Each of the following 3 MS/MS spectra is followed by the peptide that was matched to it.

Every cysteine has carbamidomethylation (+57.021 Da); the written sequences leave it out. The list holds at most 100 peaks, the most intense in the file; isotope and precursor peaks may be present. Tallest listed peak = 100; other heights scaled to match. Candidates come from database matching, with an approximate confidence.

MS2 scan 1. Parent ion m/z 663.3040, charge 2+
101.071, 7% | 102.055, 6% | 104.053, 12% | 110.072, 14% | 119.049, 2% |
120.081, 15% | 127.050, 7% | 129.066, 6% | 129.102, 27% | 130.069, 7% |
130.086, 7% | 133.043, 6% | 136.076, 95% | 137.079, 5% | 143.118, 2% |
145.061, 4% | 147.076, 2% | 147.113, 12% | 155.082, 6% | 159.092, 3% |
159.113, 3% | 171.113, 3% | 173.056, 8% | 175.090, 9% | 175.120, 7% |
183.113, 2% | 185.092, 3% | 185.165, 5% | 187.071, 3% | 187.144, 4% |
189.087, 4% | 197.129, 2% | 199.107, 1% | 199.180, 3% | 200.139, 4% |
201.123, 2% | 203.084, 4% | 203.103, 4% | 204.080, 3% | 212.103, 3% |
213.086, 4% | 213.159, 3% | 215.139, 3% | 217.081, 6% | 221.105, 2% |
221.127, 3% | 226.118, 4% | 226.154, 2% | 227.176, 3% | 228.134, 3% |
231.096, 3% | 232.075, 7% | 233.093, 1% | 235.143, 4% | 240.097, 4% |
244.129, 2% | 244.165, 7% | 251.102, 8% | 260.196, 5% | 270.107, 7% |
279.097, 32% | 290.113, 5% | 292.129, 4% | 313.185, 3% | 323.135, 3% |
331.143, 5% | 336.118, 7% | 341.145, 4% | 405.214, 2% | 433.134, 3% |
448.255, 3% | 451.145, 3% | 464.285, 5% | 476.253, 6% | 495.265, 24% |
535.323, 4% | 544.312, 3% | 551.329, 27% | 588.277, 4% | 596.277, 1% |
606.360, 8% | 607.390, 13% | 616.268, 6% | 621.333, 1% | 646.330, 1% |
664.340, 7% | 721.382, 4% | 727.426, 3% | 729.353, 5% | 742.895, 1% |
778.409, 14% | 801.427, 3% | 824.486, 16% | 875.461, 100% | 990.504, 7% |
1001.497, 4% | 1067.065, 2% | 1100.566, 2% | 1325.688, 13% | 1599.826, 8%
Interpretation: GDYDPGDAAGFIK
Certainty: 99%
Not ruled out: none close
Modified residues: none | Theoretical neutral mass: 1324.5935 Da | Species: Nematostella vectensis
Fragment annotation:
y1	147.113
y2	260.196
y4	464.285
y5	535.323
y6	606.360
y7	721.382
y8	778.409
y9	875.461
b2	173.056
b3	336.118
b4	451.145
y1-H2O	129.102
y1-NH3	130.086
b4-H2O	433.134
a2	145.061
internal-DPG	270.107
internal-PGDA	341.145
Imm-F	120.081
Imm-Y	136.076
Imm-Y M+1	137.079

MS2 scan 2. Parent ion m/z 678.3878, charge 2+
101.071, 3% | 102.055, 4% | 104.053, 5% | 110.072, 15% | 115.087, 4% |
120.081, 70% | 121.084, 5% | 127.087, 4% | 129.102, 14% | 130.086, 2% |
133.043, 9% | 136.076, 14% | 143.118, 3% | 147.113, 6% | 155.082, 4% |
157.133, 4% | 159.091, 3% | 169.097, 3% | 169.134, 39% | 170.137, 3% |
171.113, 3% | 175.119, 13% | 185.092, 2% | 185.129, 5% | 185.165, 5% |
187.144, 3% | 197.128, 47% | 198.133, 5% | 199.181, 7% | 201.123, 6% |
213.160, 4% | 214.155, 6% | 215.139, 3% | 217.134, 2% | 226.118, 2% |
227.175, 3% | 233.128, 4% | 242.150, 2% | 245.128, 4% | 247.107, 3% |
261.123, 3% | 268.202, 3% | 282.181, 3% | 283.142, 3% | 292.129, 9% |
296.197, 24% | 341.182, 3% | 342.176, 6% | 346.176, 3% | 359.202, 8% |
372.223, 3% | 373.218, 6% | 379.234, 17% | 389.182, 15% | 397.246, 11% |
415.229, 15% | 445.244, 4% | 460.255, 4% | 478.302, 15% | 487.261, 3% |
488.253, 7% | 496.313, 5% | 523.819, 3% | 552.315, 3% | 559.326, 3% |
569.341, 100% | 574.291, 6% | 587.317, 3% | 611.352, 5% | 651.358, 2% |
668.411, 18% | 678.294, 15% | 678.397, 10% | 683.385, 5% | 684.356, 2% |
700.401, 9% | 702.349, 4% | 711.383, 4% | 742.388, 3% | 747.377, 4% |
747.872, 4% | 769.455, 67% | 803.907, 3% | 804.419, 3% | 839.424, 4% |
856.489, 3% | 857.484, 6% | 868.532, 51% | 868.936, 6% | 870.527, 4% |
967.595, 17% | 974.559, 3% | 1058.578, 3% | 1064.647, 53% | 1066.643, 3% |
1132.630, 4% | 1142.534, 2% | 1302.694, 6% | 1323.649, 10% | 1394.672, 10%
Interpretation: SGFPVVTVPLPSR
Certainty: 99%
Not ruled out: none close
Modified residues: none | Theoretical neutral mass: 1354.7609 Da | Species: Nematostella vectensis
Fragment annotation:
y1	175.119
y3	359.202
y5	569.341
y6	668.411
y7	769.455
y8	868.532
y9	967.595
y10	1064.647
b3	292.129
b4	389.182
b5	488.253
b6	587.317
y2-NH3	245.128
y3-NH3	342.176
y5-NH3	552.315
y10-H2O^2	523.819
a5	460.255
a6	559.326
internal-PV-CO	169.134
internal-PS	185.092
internal-PV	197.128
internal-VT	201.123
internal-PVV	296.197
internal-PVVT	397.246
internal-PVVTV	496.313
Imm-F	120.081
Imm-F M+1	121.084
internal-PV-CO M+1	170.137
internal-PV M+1	198.133

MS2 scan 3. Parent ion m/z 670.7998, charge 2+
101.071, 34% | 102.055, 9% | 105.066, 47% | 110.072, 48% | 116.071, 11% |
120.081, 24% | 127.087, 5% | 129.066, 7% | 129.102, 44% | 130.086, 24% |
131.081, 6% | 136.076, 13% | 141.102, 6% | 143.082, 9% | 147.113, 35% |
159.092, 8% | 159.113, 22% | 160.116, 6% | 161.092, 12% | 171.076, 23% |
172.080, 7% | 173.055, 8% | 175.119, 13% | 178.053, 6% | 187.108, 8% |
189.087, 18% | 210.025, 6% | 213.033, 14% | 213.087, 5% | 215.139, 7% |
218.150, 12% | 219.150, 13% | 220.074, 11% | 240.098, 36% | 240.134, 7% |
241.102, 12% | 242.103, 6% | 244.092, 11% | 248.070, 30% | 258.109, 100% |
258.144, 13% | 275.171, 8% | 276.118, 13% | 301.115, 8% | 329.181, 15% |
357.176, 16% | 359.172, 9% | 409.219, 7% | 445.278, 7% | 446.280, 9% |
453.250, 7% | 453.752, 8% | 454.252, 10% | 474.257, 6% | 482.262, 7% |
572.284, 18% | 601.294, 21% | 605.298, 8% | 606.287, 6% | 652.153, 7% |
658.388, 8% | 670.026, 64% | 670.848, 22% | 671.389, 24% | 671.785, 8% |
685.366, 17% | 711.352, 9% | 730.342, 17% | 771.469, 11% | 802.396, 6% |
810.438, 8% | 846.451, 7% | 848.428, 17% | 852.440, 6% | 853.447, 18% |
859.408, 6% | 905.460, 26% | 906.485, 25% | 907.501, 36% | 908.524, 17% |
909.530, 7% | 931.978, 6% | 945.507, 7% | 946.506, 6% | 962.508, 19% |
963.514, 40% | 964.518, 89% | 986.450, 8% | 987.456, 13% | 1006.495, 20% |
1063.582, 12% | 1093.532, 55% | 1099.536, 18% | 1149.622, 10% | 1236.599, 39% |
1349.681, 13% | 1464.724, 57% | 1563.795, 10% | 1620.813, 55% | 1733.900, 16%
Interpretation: SCSTGYLYAYR
Certainty: 90%
Not ruled out: none close
Modified residues: only the fixed ones | Theoretical neutral mass: 1339.5867 Da | Species: Nematostella vectensis
Fragment annotation:
y1	175.119
y3	409.219
y4	572.284
y5	685.366
y6	848.428
y7	905.460
y8	1006.495
y9	1093.532
b2	248.070
a2	220.074
Imm-Y	136.076

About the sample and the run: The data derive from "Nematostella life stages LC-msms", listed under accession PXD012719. The analysed material came from Nematostella vectensis. The sample was digested using trypsin. Recorded on Q Exactive. Processing: isotope clusters collapsed and converted to charge 1; other peaks left as measured.